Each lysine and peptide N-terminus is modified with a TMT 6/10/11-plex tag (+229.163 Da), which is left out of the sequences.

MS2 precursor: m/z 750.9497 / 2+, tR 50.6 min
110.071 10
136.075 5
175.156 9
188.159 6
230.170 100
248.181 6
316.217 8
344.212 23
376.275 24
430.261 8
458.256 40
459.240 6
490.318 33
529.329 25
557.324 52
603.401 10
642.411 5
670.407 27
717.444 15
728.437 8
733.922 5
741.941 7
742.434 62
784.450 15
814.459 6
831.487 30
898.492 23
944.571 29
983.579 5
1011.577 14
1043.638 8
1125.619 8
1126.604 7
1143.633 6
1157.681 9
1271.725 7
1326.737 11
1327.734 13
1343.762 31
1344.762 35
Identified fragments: 230.170 = whole tag; 316.217 = a1; 344.212 = b1; 376.275 = y1; 430.261 = a2; 458.256 = b2; 490.318 = y2; 529.329 = a3; 557.324 = b3; 603.401 = y3; 642.411 = a4; 670.407 = b4; 717.444 = y4; 741.941 = p-H2O^2; 742.434 = p-NH3^2; 784.450 = b5; 814.459 = y5-NH3; 831.487 = y5; 898.492 = b6; 944.571 = y6; 983.579 = a7; 1011.577 = b7; 1043.638 = y7; 1125.619 = b8; 1157.681 = y8
Best hit: NNVINNINK (confidence 0.99)
Modified residues: only the fixed ones | Molecular formula: C59[13C]8H115N17[15N]2O19 | Mass error: +1.5 ppm | Explained intensity: 78% | Backbone bonds with an ion: 8 of 8 | Protein: Protein SEY1 homolog (SEY1, Q8ILT5) | Protein positions: 312-320 | Species: Plasmodium falciparum | Observed mass: 1499.885 Da

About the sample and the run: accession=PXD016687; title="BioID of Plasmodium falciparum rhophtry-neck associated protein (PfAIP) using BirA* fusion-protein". The sample material stems from Plasmodium falciparum. Conditions of this sample: material: schizont-infected erythrocytes; genotype: PfAIP-2xFKBP-GFP with mCherry-FRB-BirA* ligase; extract: streptavidin enrichment of biotinylated proteins; method: TMT labelling, nanoLC-MS/MS Q Exactive Plus, positive DDA; mixed samples: rapalog-treated and untreated. The protein sample was treated with trypsin for digestion.